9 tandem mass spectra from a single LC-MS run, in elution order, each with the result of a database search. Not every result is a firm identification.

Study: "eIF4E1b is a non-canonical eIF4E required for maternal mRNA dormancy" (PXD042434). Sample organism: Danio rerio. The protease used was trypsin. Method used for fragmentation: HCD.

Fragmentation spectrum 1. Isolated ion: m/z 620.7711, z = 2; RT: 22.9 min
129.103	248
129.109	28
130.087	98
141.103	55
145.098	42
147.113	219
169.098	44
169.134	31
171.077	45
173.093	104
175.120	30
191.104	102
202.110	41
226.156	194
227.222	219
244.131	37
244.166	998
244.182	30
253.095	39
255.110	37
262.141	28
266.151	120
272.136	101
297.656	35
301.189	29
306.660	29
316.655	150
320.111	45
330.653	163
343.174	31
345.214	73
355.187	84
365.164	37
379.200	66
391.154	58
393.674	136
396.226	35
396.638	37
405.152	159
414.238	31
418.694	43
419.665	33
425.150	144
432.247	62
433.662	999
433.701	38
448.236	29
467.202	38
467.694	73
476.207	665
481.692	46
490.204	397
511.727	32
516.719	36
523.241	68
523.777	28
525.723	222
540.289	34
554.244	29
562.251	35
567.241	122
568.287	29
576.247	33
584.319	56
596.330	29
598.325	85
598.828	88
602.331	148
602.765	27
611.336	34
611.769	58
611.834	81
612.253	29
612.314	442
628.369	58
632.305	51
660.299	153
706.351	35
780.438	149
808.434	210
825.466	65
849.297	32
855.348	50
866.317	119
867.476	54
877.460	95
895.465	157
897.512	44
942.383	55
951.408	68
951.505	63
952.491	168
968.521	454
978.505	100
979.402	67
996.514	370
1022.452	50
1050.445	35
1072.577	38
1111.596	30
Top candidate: DRHNHC[+45.9877]GIATA 0.90
Peak labels:
y2-H2O 173.093
y2 191.104
y3-H2O 244.131
b2-NH3 255.110
y3 262.141
b2 272.136
internal-C[+45.9877]GI 320.111
b5^2 330.653
b6-NH3^2 396.638
b6^2 405.152
y5-H2O 414.238
b7-NH3^2 425.150
y5 432.247
b7^2 433.662
b8-NH3^2 481.692
b8^2 490.204
b9-H2O^2 516.719
b4 523.241
b9^2 525.723
b10-H2O^2 567.241
b10^2 576.247
precursor-H2O^2 611.769
precursor-NH3^2 612.253
a5 632.305
b5 660.299
b7-NH3 849.297
b7 866.317
a8 951.408
b8 979.402
b9 1050.445

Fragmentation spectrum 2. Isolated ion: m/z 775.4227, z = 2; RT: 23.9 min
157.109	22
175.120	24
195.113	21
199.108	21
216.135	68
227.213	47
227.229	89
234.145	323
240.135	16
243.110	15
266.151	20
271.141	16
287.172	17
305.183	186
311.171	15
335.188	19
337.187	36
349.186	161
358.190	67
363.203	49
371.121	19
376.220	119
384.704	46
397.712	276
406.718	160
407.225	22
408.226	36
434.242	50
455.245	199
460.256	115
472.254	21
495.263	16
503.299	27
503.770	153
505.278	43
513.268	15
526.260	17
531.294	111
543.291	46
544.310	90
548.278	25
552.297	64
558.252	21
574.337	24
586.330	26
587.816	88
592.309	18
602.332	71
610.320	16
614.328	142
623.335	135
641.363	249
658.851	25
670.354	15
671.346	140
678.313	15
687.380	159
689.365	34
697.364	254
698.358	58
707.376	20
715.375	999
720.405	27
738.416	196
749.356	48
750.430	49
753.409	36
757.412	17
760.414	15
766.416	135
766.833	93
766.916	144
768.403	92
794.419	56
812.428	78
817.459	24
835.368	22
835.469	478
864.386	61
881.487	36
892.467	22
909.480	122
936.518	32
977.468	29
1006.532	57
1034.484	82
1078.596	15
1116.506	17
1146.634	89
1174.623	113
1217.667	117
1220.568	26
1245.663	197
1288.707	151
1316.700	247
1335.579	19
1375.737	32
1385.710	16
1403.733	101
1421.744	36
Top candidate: RESVAATPPPPAAASK 0.99
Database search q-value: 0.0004
Order not fixed by the main ion series: R1-V4
Peak labels:
internal-PP 195.113
internal-TP 199.108
y2-H2O 216.135
y2 234.145
internal-PAA 240.135
internal-PPA 266.151
y3-H2O 287.172
y3 305.183
internal-PAAA 311.171
internal-PPAA 337.187
internal-PPPA 363.203
y4 376.220
b8-H2O^2 397.712
b8^2 406.718
internal-PPAAA 408.226
internal-PPPAA 434.242
b9^2 455.245
internal-PPPPA 460.256
b4 472.254
b10-NH3^2 495.263
b10^2 503.770
internal-PPPAAA 505.278
b5-NH3 526.260
internal-PPPPAA 531.294
b5 543.291
y6 544.310
b11^2 552.297
a6 586.330
b12^2 587.816
b6 614.328
b13^2 623.335
y7 641.363
b14^2 658.851
a7 687.380
b7 715.375
y8-H2O 720.405
y8 738.416
precursor-H2O^2 766.416
precursor-NH3^2 766.916
b8-H2O 794.419
b8 812.428
y9-H2O 817.459
y9 835.469
a9 881.487
b9 909.480
y10 936.518
b10 1006.532
y12 1078.596
a12 1146.634
b12 1174.623
a13 1217.667
b13 1245.663
a14 1288.707
b14 1316.700
y15-H2O 1375.737
b15-H2O 1385.710
b15 1403.733

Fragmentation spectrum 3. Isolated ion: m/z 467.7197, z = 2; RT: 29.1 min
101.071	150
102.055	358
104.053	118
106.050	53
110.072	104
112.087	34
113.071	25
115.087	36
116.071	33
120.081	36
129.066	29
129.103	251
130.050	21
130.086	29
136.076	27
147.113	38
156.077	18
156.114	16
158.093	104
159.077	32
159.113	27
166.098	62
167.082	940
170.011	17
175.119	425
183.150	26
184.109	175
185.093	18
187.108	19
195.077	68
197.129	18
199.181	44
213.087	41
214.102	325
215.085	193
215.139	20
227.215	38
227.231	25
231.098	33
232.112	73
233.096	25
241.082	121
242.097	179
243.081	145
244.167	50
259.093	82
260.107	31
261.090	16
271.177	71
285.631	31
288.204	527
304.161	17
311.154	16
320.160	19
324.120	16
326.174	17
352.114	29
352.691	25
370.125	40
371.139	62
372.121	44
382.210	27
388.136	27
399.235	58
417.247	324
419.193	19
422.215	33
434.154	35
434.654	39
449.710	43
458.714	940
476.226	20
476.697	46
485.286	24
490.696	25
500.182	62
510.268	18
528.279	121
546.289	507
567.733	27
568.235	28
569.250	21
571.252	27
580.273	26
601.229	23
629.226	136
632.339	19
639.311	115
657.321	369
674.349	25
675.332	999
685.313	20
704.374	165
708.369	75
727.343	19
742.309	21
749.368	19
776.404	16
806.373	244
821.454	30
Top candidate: QMEEELR 0.99
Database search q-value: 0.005
Order not fixed by the main ion series: none
Peak labels:
a1 101.071
immonium E 102.055
immonium M 104.053
immonium R-NH3 112.087
y1-NH3 158.093
y1 175.119
internal-EE-CO 231.098
a2 232.112
internal-ME-CO 233.096
internal-EE-H2O 241.082
b2-H2O 242.097
b2-NH3 243.081
internal-EE 259.093
b2 260.107
internal-ME 261.090
y2-NH3 271.177
y2 288.204
internal-EEE-H2O 370.125
b3-H2O 371.139
b3-NH3 372.121
internal-EEE 388.136
y3-H2O 399.235
y3 417.247
precursor-H2O^2 458.714
b4-H2O 500.182
y4-H2O 528.279
y4 546.289
b5-H2O 629.226
y5-H2O 657.321
y5 675.332
b6-H2O 742.309
y6 806.373

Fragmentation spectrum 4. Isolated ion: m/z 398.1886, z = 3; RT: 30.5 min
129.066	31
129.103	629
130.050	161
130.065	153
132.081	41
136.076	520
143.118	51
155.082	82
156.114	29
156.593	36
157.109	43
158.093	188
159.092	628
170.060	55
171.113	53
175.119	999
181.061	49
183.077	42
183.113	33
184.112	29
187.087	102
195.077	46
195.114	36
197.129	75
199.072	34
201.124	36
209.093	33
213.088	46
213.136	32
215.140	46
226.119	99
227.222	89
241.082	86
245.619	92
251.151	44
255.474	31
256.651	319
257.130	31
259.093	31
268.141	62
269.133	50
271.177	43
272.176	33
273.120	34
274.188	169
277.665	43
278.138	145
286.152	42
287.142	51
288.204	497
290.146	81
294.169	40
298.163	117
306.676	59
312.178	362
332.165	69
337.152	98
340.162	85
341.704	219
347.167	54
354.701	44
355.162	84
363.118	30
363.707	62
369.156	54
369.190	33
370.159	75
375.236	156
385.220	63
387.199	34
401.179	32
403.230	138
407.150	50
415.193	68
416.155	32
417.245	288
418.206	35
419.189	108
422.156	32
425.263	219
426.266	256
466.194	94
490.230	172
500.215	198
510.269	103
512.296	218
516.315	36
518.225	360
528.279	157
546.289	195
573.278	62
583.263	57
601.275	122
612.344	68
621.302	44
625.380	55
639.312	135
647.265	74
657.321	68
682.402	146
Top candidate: EDKYE[Dehydrated]EEIR 0.25; EDKYEE[Dehydrated]EIR 0.25; E[Dehydrated]DKYEEEIR 0.20; ED[Dehydrated]KYEEEIR 0.20
The site of the modification is ambiguous.
Peak labels (best match):
immonium Y 136.076
y1-H2O 157.109
y1-NH3 158.093
y1 175.119
b3^2 187.087
y2-NH3 271.177
y2 288.204
b3-H2O 355.162
y3 417.245
b4-H2O 518.225
y4-H2O 528.279
y4 546.289
y5-H2O 639.312
b5 647.265
y5 657.321

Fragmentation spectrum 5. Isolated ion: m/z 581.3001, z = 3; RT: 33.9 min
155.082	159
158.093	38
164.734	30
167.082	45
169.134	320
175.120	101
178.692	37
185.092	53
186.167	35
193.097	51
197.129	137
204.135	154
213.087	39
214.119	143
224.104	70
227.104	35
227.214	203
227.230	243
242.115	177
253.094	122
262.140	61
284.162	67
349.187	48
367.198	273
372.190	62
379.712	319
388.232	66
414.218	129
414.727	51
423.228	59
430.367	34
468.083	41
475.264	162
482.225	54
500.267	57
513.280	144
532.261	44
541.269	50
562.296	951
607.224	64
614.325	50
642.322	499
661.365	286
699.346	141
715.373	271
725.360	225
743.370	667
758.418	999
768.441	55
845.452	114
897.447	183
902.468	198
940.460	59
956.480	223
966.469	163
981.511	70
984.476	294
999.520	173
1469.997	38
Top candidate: RQEVQ[Deamidated]TPGSPVSSGGVR 0.98
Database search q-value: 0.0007
Order not fixed by the main ion series: R1-V4, G14-V16
Peak labels:
internal-PG 155.082
y1-NH3 158.093
internal-SP-H2O 167.082
internal-PV-CO 169.134
y1 175.120
internal-SP 185.092
internal-PV 197.129
internal-GGV 214.119
internal-PGS-H2O 224.104
internal-PGS 242.115
internal-SPV 284.162
b6^2 372.190
y8^2 379.712
y4 388.232
y9^2 423.228
y5 475.264
y11^2 500.267
b4 513.280
b10-H2O^2 532.261
b10^2 541.269
y6 562.296
a5 614.325
b5 642.322
y7 661.365
a6 715.373
b6-H2O 725.360
b6 743.370
y8 758.418
y9 845.452
b8 897.447
y10 902.468
a9 956.480
b9-H2O 966.469
y11-H2O 981.511
b9 984.476
y11 999.520

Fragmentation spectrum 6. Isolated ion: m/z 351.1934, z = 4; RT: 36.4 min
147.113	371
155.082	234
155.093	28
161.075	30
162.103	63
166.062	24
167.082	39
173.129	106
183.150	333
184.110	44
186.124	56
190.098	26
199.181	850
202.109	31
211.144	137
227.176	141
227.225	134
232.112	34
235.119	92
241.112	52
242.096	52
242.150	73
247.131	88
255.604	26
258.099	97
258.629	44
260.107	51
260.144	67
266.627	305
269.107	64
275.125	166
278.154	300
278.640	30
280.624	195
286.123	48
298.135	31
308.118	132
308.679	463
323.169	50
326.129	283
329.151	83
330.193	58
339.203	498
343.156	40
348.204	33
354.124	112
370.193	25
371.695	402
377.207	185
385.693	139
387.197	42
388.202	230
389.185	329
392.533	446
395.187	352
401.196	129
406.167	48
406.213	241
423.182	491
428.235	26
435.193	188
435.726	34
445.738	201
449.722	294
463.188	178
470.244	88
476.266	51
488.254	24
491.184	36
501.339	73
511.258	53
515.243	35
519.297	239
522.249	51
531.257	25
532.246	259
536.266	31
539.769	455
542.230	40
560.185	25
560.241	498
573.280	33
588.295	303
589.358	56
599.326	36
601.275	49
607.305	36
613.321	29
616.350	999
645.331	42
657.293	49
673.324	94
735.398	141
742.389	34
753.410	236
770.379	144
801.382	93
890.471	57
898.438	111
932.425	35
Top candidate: ILPGMHHPIQMK 0.99
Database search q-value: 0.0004
Order not fixed by the main ion series: none
Peak labels:
y1 147.113
internal-PG 155.082
internal-LP-CO 183.150
a2 199.181
internal-LP 211.144
b2 227.176
internal-QM-CO 232.112
internal-HP 235.119
internal-MH-CO 241.112
internal-IQ 242.150
internal-HH-CO 247.131
internal-QM 260.107
y2-H2O 260.144
internal-MH 269.107
internal-HH 275.125
y2 278.154
internal-PGM 286.123
y5^2 308.679
internal-GMH 326.129
internal-PIQ 339.203
internal-HPI 348.204
y6^2 377.207
y3-H2O 388.202
y3-NH3 389.185
y10^3 392.533
internal-MHH 406.167
y3 406.213
internal-PGMH 423.182
y7^2 445.738
internal-GMHH 463.188
internal-PIQM 470.244
internal-HPIQ 476.266
y8^2 511.258
y4 519.297
y9-NH3^2 531.257
y9^2 539.769
internal-PGMHH 560.241
y10^2 588.295
y5-NH3 599.326
y5 616.350
internal-PGMHHP 657.293
y6 753.410
y7 890.471

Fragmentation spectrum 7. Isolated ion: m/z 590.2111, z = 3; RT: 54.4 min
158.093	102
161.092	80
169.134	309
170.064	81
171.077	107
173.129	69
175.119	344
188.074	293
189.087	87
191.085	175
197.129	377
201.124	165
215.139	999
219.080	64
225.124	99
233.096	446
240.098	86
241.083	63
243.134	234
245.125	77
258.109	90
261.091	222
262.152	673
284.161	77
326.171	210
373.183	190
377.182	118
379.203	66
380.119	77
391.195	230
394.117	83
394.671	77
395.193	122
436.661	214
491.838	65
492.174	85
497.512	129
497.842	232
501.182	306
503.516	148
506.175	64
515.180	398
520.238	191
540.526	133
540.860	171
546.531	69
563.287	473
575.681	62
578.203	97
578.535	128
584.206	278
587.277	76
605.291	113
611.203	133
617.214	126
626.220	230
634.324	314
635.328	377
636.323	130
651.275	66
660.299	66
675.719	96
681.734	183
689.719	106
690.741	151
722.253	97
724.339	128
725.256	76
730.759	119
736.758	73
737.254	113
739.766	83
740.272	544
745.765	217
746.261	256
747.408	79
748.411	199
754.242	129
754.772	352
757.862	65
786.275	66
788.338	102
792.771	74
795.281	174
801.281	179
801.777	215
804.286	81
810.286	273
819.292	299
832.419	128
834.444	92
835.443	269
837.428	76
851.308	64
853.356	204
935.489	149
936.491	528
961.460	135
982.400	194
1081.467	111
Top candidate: MEQESGSLEC[Methylthio]AEESR, carrying a calcium ion in place of two protons (+37.947 Da) at an undetermined site 0.40
Peak labels:
y1-NH3 158.093
y1 175.119
a2 233.096
y2-NH3 245.125
b2 261.091
y2 262.152
y3-H2O 373.183
y3 391.195
y13^3 503.516
y4 520.238
y14^3 546.531
precursor-H2O^3 584.206
y12-H2O^2 681.734
y12^2 690.741
y6 740.272
y13-H2O^2 745.765
y13-NH3^2 746.261
y13^2 754.772
y14-H2O^2 810.286
y14^2 819.292
y7-H2O 851.308
y8 982.400

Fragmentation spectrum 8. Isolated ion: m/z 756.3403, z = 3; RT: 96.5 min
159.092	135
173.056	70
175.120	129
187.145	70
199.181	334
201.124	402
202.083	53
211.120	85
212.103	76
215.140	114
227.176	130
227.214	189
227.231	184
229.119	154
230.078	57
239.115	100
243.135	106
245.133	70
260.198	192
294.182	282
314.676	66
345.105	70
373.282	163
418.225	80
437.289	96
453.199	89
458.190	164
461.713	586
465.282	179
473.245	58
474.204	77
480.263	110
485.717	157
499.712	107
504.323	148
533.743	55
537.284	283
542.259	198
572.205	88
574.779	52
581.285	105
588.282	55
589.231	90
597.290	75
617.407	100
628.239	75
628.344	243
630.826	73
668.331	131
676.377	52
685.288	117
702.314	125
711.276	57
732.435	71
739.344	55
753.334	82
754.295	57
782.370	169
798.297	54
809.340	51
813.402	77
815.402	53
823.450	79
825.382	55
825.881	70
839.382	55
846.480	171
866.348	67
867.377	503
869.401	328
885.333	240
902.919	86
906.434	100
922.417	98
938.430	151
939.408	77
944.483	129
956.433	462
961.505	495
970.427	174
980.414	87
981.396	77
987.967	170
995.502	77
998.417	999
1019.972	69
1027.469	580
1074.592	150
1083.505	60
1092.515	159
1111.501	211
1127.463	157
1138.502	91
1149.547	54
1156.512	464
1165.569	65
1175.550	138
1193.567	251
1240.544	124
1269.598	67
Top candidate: ISGWHGDNMLEASSNMGWFK 0.99
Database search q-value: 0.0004
Cleavage: one end was not made by the enzyme
Order not fixed by the main ion series: I1-S2, G3-H5, G6-D7, F19-K20
Peak labels:
immonium W 159.092
b2 201.124
y2 294.182
internal-DNML 474.204
y3 480.263
b9^2 499.712
y4 537.284
b5 581.285
y5 668.331
b7 753.334
y6 782.370
a8 839.382
b8 867.377
y7 869.401
y8-H2O 938.430
y8-NH3 939.408
y8 956.433
a9 970.427
b9-H2O 980.414
b9-NH3 981.396
b9 998.417
y9 1027.469
a10 1083.505
b10 1111.501
y10-H2O 1138.502
y10 1156.512
b11 1240.544
y11 1269.598

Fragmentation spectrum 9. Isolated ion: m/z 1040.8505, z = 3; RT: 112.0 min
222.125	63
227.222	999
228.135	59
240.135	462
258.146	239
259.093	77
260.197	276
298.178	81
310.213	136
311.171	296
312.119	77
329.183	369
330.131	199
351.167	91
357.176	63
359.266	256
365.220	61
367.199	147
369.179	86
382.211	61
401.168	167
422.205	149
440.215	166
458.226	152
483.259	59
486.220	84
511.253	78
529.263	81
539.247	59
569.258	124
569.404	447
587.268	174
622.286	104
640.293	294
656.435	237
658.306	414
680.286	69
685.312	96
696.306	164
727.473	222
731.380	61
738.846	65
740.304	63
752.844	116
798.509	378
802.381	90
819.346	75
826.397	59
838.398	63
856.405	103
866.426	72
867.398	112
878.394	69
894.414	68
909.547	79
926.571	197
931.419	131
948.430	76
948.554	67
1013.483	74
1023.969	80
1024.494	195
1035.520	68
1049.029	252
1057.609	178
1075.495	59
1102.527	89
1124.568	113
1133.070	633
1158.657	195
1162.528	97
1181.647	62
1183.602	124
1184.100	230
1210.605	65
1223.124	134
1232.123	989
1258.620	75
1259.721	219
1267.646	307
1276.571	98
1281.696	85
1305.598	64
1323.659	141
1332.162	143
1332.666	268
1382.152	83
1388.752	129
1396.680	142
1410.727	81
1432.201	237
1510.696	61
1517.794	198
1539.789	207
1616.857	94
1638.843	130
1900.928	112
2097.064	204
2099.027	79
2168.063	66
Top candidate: unknown